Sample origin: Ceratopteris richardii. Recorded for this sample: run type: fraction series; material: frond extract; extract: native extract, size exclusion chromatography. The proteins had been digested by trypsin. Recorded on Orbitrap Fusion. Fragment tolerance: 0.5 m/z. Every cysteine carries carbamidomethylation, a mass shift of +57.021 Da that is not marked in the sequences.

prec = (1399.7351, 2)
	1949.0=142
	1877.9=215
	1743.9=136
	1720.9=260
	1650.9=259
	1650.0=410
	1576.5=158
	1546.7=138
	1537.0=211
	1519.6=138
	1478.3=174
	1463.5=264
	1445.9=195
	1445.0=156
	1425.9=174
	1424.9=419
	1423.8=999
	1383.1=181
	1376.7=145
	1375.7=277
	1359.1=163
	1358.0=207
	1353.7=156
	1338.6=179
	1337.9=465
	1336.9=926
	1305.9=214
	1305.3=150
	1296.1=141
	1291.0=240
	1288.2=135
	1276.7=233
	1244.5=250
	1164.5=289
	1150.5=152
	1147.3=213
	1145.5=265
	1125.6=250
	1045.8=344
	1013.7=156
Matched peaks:
1336.9  y13+
1423.8  y14+ +S
1537.0  y15+ +L
1650.0  y16+ +L
1375.7  b13+
1337.9  y13+ isotope
1376.7  b13+ isotope
1424.9  y14+ isotope
1650.9  y16+ isotope
Sequence: VGDSGENYVDILLSPVQVGTPVNNALK (0.60); alternatively something unlisted (0.40)
Precursor neutral mass: 2797.456 Da